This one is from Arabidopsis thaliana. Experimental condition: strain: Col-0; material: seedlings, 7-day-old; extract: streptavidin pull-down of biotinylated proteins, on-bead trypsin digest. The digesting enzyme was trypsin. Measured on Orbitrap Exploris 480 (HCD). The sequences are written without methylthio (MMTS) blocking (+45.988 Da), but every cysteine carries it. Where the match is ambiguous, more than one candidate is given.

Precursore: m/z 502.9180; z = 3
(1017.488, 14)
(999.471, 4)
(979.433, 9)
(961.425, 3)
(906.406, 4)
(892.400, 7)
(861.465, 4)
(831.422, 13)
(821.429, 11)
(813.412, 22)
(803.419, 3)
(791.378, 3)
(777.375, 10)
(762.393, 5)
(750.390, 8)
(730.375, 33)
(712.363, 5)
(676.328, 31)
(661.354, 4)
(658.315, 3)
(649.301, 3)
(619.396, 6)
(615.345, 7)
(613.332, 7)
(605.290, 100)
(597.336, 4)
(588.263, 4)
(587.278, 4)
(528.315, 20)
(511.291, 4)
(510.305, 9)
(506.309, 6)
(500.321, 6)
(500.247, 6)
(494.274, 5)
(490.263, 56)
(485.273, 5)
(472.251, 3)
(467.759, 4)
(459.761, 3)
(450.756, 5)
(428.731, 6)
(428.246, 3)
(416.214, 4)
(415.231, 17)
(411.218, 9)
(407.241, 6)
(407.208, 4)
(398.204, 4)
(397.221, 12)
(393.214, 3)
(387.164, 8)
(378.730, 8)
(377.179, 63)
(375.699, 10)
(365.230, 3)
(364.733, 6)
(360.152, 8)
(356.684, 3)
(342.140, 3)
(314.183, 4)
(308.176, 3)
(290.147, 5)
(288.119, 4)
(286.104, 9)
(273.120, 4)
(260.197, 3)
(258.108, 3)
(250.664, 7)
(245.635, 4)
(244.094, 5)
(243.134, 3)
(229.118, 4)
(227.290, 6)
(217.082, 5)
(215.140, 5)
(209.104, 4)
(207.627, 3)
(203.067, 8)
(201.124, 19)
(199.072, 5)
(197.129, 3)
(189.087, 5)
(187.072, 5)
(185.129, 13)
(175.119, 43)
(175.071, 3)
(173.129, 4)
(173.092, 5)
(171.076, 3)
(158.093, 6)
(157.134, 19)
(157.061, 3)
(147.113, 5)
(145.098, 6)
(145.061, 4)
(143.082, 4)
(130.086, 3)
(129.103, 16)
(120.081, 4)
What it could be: {"KANTISDTADISDR": "99%"}
Elemental formula: C60H103N19O26
Monoisotopic mass: 1505.7322 Da
Precursor mass error: +0.0 ppm
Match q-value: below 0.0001
Observed mass: 1505.732 Da
Order taken from the database: K1-N3
Identified fragments: {"605.290": "y5", "377.179": "y3", "490.263": "y4", "175.119": "y1", "730.375": "b7", "676.328": "y6", "813.412": "b8-18", "528.315": "b5", "201.124": "internal IS", "415.231": "b4", "1017.488": "b10", "831.422": "b8", "397.221": "b4-18", "777.375": "y7", "510.305": "b5-18", "979.433": "y9", "203.067": "internal SD", "360.152": "y3-17", "615.345": "b6", "892.400": "y8", "145.098": "internal TA-28", "500.247": "b10-18^2", "158.093": "y1-17", "500.321": "a5", "173.092": "internal TA", "290.147": "y2", "217.082": "internal DT", "215.140": "internal TI", "187.072": "internal AD", "189.087": "internal DT-28", "712.363": "b7-18", "199.072": "internal DT-18", "229.118": "internal DI", "245.635": "y4^2", "588.263": "y5-17", "288.119": "internal DTA", "999.471": "b10-18", "407.208": "b8-18^2", "416.214": "b8^2", "173.129": "internal IS-28", "587.278": "y5-18", "597.336": "b6-18", "314.183": "b3", "273.120": "y2-17", "398.204": "b4-17", "511.291": "b5-17", "308.176": "b6^2", "961.425": "y9-18", "472.251": "y4-18", "197.129": "internal TI-18", "356.684": "b7-18^2", "175.071": "internal SD-28", "658.315": "y6-18"}